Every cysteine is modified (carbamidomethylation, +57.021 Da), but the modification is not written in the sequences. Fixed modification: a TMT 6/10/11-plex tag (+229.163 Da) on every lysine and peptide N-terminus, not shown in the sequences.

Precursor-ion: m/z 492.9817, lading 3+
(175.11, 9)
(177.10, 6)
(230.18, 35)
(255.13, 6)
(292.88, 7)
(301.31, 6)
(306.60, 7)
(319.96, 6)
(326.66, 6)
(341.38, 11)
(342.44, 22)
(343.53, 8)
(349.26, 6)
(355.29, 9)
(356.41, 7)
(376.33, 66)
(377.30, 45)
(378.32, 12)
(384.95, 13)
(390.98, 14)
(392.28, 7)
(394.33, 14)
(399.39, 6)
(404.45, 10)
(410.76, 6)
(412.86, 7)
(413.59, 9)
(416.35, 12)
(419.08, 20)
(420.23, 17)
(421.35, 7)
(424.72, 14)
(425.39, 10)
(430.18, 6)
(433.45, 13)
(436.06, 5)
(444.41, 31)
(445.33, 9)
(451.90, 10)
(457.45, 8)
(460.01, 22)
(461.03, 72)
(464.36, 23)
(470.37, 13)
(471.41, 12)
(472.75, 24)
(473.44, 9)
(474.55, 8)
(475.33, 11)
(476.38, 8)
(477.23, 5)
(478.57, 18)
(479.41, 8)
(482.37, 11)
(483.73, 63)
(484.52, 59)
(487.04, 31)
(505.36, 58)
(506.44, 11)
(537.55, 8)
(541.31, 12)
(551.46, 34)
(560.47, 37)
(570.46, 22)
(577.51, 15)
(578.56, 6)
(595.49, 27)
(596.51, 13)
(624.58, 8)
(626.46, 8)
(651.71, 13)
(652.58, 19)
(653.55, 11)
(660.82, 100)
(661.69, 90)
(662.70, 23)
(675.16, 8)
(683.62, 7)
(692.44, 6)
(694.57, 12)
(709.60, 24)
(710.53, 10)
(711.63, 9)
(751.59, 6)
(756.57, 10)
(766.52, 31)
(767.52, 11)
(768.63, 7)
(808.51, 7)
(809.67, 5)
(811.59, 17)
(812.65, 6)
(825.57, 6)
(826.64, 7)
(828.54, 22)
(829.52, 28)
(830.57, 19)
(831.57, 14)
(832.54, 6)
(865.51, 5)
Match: RLIVGGFEK
Assignment confidence: high
Competing matches: none in contention
Modified residues: only the fixed ones; Precursor error: +0.2 ppm; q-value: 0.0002; Protein match: Lysine--tRNA ligase (lysS, Q31KH4); Residues: 238-246; Taxon: Synechococcus elongatus; Stretches of unproven order: R1-I3
Fragment assignments: 376.33 = y1; 505.36 = y2; 551.46 = b8^2; 766.52 = y5; 595.49 = b3-17; 709.60 = y4; 652.58 = y3; 596.51 = b3-17 13C; 433.45 = y6^2; 384.95 = b5^2; 482.37 = b2-17; 506.44 = y2 13C; 767.52 = y5 13C; 710.53 = y4 13C; 413.59 = b6^2; 355.29 = y4^2; 825.57 = b6; 865.51 = y6

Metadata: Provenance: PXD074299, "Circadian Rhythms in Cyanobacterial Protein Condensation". Source organism: Synechococcus elongatus PCC 7942 = FACHB-805. Experimental condition: strain: PCC 7942; time: dusk; extract: insoluble pellet fraction. The peptides come from proteins digested with trypsin. Instrument and fragmentation method: Orbitrap Fusion Lumos, CID. Fragment tolerance: 0.5 m/z.